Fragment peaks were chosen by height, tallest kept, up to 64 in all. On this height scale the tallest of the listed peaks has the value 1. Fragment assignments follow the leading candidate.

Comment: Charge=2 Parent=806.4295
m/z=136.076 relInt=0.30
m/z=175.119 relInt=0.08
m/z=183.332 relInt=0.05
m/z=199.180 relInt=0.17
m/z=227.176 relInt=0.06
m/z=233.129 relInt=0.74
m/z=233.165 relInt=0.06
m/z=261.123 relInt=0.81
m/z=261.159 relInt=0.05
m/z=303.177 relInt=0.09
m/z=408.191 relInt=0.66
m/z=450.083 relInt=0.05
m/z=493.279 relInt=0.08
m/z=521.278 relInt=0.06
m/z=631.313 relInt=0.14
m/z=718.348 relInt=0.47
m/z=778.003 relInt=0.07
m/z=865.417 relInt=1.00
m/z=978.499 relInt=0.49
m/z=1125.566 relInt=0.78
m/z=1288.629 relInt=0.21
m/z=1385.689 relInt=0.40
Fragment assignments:
136.08 immonium Y
175.12 y1
199.18 a2
227.18 b2
233.13 internal PY-CO
233.17 internal FI-CO
261.12 internal PY
261.16 internal FI
303.18 y3
408.19 internal PYF
521.28 internal IPYF
631.31 y6
718.35 y7
865.42 y8
978.50 y9
1125.57 y10
1288.63 y11
1385.69 y12
Plausible peptides:
1. LIPYFIFSAQEGAR (confidence 99%)
PTMs: none; Matched intensity: 96%; Cleavages seen: 9 of 13; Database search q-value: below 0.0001; Measured neutral mass: 1610.844 Da; Residues the ladder does not order: A9-E11, G12-A13

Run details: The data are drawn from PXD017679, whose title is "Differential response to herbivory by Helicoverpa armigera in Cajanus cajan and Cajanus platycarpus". Species: Cajanus cajan. The sample: material: leaf. Proteins were proteolysed with trypsin. Instrument of acquisition: Q Exactive HF.